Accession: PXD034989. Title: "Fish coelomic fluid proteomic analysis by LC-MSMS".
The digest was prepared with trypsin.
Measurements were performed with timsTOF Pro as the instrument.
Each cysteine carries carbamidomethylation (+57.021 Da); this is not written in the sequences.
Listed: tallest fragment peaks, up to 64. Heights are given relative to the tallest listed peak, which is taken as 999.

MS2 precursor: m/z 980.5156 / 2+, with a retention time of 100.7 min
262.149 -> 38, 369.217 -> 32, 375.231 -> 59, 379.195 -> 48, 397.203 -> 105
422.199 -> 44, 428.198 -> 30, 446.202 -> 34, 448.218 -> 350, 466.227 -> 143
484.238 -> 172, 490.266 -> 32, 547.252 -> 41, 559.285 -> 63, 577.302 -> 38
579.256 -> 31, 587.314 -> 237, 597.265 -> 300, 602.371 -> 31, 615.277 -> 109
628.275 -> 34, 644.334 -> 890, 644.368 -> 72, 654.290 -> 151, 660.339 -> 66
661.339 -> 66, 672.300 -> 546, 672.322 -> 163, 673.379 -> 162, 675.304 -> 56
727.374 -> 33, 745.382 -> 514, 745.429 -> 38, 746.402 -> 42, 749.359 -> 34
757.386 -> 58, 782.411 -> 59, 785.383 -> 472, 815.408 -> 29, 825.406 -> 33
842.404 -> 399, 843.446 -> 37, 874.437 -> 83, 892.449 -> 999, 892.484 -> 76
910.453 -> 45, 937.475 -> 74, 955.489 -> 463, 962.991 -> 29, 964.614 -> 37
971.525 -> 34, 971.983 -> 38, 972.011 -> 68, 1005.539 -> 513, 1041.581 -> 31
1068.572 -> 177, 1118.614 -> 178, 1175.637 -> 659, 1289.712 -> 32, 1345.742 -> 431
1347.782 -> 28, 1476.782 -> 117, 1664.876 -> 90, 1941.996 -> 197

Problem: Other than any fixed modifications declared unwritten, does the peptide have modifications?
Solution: Yes: cyclisation to pyroglutamate on the N-terminus.

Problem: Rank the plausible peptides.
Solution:
  (-17.03)-QALTSMGLGLLFTGPDLSR (99%)

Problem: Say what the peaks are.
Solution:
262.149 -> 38 y2, 369.217 -> 32 unknown, 375.231 -> 59 y3, 379.195 -> 48 b4-H2O, 397.203 -> 105 b4
422.199 -> 44 unknown, 428.198 -> 30 unknown, 446.202 -> 34 unknown, 448.218 -> 350 unknown, 466.227 -> 143 b5-H2O
484.238 -> 172 b5, 490.266 -> 32 unknown, 547.252 -> 41 unknown, 559.285 -> 63 unknown, 577.302 -> 38 unknown
579.256 -> 31 unknown, 587.314 -> 237 y5, 597.265 -> 300 b6-H2O, 602.371 -> 31 unknown, 615.277 -> 109 b6
628.275 -> 34 unknown, 644.334 -> 890 y6, 644.368 -> 72 unknown, 654.290 -> 151 b7-H2O, 660.339 -> 66 unknown
661.339 -> 66 unknown, 672.300 -> 546 b7, 672.322 -> 163 unknown, 673.379 -> 162 y13++, 675.304 -> 56 unknown
727.374 -> 33 y7-H2O, 745.382 -> 514 y7, 745.429 -> 38 unknown, 746.402 -> 42 unknown, 749.359 -> 34 unknown
757.386 -> 58 a8, 782.411 -> 59 y15++, 785.383 -> 472 b8, 815.408 -> 29 unknown, 825.406 -> 33 unknown
842.404 -> 399 b9, 843.446 -> 37 unknown, 874.437 -> 83 y8-H2O, 892.449 -> 999 y8, 892.484 -> 76 unknown
910.453 -> 45 unknown, 937.475 -> 74 b10-H2O, 955.489 -> 463 b10, 962.991 -> 29 unknown, 964.614 -> 37 unknown
971.525 -> 34 unknown, 971.983 -> 38 unknown, 972.011 -> 68 unknown, 1005.539 -> 513 y9, 1041.581 -> 31 unknown
1068.572 -> 177 b11, 1118.614 -> 178 y10, 1175.637 -> 659 y11, 1289.712 -> 32 unknown, 1345.742 -> 431 y13
1347.782 -> 28 unknown, 1476.782 -> 117 y14, 1664.876 -> 90 y16, 1941.996 -> 197 unknown

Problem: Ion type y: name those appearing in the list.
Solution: y2, y3, y5, y6, y7, y8, y9, y10, y11, y13, y14, y15 and y16.

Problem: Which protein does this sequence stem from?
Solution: Alpha-2-antiplasmin (serpinf2a, A0A6P6IUX1, Carassius auratus), residues 305 to 323 (shared; other genes: 2).

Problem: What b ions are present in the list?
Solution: b4, b5, b6, b7, b8, b9, b10 and b11.

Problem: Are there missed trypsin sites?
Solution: Count: 0.